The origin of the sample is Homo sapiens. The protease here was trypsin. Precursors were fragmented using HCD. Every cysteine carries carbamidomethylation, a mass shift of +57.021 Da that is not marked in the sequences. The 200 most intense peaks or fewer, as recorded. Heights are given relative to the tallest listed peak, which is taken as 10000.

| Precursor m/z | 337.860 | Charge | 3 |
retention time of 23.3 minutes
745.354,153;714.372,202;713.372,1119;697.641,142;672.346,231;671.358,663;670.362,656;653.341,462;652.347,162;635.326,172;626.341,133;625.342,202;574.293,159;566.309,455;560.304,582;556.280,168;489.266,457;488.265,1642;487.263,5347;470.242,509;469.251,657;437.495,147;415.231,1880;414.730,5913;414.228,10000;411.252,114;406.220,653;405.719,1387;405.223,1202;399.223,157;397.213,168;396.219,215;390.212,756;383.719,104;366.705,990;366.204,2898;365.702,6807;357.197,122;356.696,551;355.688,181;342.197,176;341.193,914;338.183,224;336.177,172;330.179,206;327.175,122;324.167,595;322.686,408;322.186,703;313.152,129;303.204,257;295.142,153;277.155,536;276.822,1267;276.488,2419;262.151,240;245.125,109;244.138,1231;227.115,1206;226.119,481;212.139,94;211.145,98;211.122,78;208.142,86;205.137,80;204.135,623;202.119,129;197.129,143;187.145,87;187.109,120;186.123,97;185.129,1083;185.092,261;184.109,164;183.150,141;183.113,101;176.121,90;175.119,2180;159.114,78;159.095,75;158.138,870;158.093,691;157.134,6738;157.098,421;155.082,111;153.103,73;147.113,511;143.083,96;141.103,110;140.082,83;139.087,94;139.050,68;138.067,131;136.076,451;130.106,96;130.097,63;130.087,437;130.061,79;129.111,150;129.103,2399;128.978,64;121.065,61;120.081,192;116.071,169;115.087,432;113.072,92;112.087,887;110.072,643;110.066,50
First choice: ALPSRPGASR (prob. 90%)
Mods: none | Elemental formula: C42H74N16O13 | Protein: Zinc finger SWIM domain-containing protein 8 (ZSWIM8, A7E2V4) | Position in protein: 511-520 | Protein's organism: Homo sapiens
Matched peaks: Imm-R-NH3 (112.087); internal PG (155.082); internal PS-CO (157.098); a2 (157.134); y1-NH3 (158.093); a2 13C (158.138); y1-NH3 13C (159.095); y1 (175.119); y1 13C (176.121); internal LP-CO (183.150); internal PS (185.092); b2 (185.129); internal LP (211.145); internal PGA (226.119); y5++ (244.138); y2-NH3 (245.125); y2 (262.151); y8+++ (276.488); y8+++ 13C (276.822); y8+++ 13C2 (277.155); internal PGAS (313.152); y6++ (322.186); y6++ 13C (322.686); internal PSR (341.193); internal PSR 13C (342.197); y7-H2O++ (356.696); y7-H2O++ 13C (357.197); y7++ (365.702); y7++ 13C (366.204); y7++ 13C2 (366.705); y4 (390.212); y8-H2O++ (405.223); y8-NH3++ (405.719); y8-NH3++ 13C (406.220); y8++ (414.228); y8++ 13C (414.730); y8++ 13C2 (415.231); y5-H2O (469.251); y5 (487.263); y5 13C (488.265); y5 13C2 (489.266); internal PSRPGA (566.309); y7-NH3 (713.372); y7-NH3 13C (714.372)